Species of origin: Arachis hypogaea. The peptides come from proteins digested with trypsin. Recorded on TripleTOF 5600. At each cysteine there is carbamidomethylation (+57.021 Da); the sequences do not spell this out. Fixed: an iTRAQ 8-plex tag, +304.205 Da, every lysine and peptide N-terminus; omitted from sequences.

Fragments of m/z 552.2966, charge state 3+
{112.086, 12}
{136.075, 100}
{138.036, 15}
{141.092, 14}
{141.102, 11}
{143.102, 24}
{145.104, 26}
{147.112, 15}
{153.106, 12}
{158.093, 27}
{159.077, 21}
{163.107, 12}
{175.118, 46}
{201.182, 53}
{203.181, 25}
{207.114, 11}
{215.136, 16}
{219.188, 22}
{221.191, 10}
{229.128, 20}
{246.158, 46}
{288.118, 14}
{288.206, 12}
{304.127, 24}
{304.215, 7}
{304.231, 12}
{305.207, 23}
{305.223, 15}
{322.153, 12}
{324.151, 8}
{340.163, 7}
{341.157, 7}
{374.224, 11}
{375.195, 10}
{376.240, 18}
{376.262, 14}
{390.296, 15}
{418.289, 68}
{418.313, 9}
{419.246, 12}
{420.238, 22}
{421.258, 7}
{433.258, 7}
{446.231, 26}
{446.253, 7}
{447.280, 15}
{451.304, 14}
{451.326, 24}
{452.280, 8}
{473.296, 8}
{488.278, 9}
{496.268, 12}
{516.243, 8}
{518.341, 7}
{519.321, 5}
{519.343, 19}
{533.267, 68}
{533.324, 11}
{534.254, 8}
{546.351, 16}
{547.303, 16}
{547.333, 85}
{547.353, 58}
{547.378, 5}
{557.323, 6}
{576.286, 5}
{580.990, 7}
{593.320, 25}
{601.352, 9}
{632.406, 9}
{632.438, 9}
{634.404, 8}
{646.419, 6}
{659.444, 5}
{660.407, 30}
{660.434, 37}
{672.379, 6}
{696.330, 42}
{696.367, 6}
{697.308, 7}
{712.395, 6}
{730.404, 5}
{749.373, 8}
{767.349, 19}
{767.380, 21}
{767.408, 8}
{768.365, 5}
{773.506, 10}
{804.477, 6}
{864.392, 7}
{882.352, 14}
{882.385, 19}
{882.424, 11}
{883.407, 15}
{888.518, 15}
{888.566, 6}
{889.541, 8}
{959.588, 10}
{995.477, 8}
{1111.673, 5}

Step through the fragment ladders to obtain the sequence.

Precursor: m/z 552.2966; charge: 3+; neutral mass: 1653.868 Da.

The y ladder begins at 19.018 (water plus a proton) and is read from the C-terminus:
y1 175.118: +156.100 = R
y2 246.158: +71.040 = A
y3 375.195: +129.037 = E
y4 446.231: +71.036 = A
y5 533.267: +87.036 = S
y6 696.330: +163.063 = Y
y7 767.380: +71.050 = A
y9 995.477: +228.097 = maybe D + L/I, or E + V, or M + P, or N + N; order not shown
The whole peptide (MH+) lies 659.40 above the last y ion, matching a gap, not read here

b series | from N-terminus | start H+ (1.007):
b1 418.289: +417.282 = L/I with the terminal +304.21
b2 547.333: +129.044 = E
b3 660.434: +113.101 = L/I
b4 773.506: +113.072 = L/I
b5 888.518: +115.012 = D

The spectrum is assigned to LELIDAYSAEAR, calculated mass 1653.888 Da. Caveat: nothing in these steps tells L from I.

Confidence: secure
Fragment matches:
| m/z | ion |
|---|---|
| 112.086 | R-NH3 immonium |
| 136.075 | Y immonium |
| 158.093 | y1-NH3 |
| 159.077 | internal SA |
| 175.118 | y1 |
| 229.128 | y2-NH3 |
| 246.158 | y2 |
| 288.118 | internal SAE |
| 340.163 | y6-NH3++ |
| 375.195 | y3 |
| 390.296 | a1 |
| 418.289 | b1 |
| 446.231 | y4 |
| 516.243 | y5-NH3 |
| 519.343 | a2 |
| 533.267 | y5 |
| 547.333 | b2 |
| 632.438 | a3 |
| 660.434 | b3 |
| 696.330 | y6 |
| 767.380 | y7 |
| 773.506 | b4 |
| 864.392 | y8-H2O |
| 882.385 | y8 |
| 888.518 | b5 |
| 959.588 | b6 |
| 995.477 | y9 |